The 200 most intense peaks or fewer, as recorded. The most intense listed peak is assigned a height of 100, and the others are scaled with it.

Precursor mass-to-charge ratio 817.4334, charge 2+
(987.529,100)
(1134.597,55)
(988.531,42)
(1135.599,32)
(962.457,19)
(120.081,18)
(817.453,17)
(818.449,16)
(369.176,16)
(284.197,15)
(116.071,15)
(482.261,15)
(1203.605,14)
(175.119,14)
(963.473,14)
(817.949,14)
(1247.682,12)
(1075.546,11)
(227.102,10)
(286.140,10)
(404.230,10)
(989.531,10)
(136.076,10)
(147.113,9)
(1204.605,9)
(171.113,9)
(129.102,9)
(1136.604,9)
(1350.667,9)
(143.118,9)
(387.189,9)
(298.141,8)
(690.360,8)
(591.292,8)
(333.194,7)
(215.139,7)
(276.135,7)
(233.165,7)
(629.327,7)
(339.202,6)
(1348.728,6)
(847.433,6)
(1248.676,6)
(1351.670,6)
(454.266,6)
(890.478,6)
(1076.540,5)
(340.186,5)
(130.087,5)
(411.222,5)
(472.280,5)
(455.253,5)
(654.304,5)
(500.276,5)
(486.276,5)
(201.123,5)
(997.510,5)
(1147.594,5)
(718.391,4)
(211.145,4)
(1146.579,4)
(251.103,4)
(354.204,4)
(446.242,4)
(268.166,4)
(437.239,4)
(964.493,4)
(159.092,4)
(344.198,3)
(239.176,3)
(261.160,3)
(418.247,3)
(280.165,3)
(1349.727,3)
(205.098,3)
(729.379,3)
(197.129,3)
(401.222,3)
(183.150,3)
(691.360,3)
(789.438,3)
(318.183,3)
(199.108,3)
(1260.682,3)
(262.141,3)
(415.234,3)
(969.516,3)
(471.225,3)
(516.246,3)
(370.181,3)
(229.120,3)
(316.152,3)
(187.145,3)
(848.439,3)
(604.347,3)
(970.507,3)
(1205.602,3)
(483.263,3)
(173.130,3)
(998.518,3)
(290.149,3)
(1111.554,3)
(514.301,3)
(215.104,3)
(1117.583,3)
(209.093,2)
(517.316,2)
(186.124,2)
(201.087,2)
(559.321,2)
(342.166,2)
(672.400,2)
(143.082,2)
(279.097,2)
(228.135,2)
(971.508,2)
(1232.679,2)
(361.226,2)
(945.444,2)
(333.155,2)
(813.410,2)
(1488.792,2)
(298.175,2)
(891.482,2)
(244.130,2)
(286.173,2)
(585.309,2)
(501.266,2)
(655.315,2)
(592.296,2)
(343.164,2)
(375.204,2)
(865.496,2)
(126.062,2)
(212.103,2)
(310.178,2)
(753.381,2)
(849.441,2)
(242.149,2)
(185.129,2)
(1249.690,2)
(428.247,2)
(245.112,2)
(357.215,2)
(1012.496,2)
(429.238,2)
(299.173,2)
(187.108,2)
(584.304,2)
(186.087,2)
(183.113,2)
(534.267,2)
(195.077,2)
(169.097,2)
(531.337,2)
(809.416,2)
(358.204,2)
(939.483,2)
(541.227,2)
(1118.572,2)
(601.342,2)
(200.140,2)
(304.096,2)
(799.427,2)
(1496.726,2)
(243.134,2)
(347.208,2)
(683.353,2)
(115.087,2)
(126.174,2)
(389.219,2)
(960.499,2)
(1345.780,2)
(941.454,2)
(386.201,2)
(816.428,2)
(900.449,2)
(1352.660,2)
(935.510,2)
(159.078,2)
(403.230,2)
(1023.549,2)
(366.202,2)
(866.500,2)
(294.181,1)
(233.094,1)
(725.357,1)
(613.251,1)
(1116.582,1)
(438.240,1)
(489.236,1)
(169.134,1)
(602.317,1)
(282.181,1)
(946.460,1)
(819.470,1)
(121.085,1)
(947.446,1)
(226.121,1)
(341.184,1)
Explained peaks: 147.113 y1 | 333.194 y2 | 404.230 y3 | 517.316 y4 | 604.347 y5 | 718.391 y6 | 847.433 y7 | 962.457 y8 | 1075.546 y9 | 1146.579 y10 | 1203.605 y11 | 1350.667 y12 | 171.113 b2 | 284.197 b3 | 559.321 b6 | 672.400 b7 | 129.102 y1-H2O | 130.087 y1-NH3 | 945.444 y8-NH3 | 143.118 a2 | 242.149 int GAL | 276.135 int FGA | 318.183 int IFG | 386.201 int NSIA | 389.219 int IFGA | 120.081 imm F | 159.092 imm W | 121.085 imm F+i | 848.439 y7+i | 849.441 y7+2i | 1204.605 y11+i | 1205.602 y11+2i | 1351.670 y12+i
Rank 1: GIIFGALDENSIAWK
P(correct): 99%
Molecular formula: C76H116N18O22
Mass error: +0.7 ppm
Bond coverage: 13 of 14
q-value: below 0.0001
Residues whose order the peaks leave open: G1-I2

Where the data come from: Taxon: Maribacter sp. MAR_2009_72. The sample: strain: MAR_2009_72 (DSM 29384); material: cells; medium: HaHa_100V with 0.3 g/L casamino acids; treatment: galactose; dose: 2 g/L; time: harvest at OD600 0.25. Proteins were subjected to digestion with trypsin. Fragmentation: HCD; instrument: Q Exactive HF.